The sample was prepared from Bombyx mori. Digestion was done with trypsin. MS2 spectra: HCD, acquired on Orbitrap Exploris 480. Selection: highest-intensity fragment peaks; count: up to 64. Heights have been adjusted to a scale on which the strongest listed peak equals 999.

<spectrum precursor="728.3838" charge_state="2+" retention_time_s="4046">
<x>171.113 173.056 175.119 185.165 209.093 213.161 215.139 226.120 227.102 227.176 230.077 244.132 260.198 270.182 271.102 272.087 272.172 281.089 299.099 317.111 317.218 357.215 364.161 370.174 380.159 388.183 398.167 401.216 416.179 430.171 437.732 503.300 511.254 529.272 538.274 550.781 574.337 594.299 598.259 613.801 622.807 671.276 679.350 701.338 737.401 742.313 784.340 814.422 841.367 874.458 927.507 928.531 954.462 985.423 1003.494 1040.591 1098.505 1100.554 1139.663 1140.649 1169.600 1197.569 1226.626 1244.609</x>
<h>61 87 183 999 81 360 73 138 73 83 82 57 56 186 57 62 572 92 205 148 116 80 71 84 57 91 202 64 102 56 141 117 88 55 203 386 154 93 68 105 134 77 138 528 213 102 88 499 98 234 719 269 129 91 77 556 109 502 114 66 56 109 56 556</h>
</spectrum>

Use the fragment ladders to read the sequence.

A precursor at m/z 728.3838 with charge 2+ means a neutral mass of 1454.753 Da.

In the y series, reading runs from the C-terminus and begins at water plus a proton (19.018):
y1 175.119: +156.101 = R
y2 272.172: +97.053 = P
y3 401.216: +129.044 = E
y4 538.274: +137.058 = H
y5 701.338: +163.064 = Y
y6 814.422: +113.084 = L/I
y7 927.507: +113.085 = L/I
y8 1040.591: +113.084 = L/I
y9 1139.663: +99.072 = V
From the end of the y ladder to the whole peptide (MH+): 316.10 = a gap (residues unknown)

b series, read from the N-terminus, starting from a proton (1.007):
b2 173.056: +172.049 = possibly D + G (order not shown)
b3 230.077: +57.021 = G
b4 317.111: +87.034 = S
b5 416.179: +99.068 = V

That gives [172.049 Da]GSVLLLYHEPR; these steps do not settle the rest. Each L may be isoleucine.

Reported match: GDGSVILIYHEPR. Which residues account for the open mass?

- GD: calculated 172.048, observed 172.049
Its calculated mass is 1454.752 Da, and the precursor gives 1454.753.

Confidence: firm, 99%
Assigned peaks: 173.056 is b2 | 175.119 is y1 | 226.120 is int. GSV-H2O | 230.077 is b3 | 244.132 is int. GSV | 272.172 is y2 | 299.099 is b4-H2O | 317.111 is b4 | 364.161 is int. HEP | 388.183 is a5 | 398.167 is b5-H2O | 401.216 is y3 | 416.179 is b5 | 430.171 is int. YHE | 511.254 is b6-H2O | 538.274 is y4 | 701.338 is y5 | 814.422 is y6 | 927.507 is y7 | 1040.591 is y8 | 1139.663 is y9
Likely co-fragmented peptide: VIGSPEHYAWGIK/2 at m/z 728.88, with 213.161 is b2 | 260.198 is y2 | 270.182 is b3 | 317.218 is y3 | 357.215 is b4 | 503.300 is y4 | 574.337 is y5 | 737.401 is y6 | 874.458 is y7 | 1100.554 is y9 | 1197.569 is b11 | 1244.609 is y11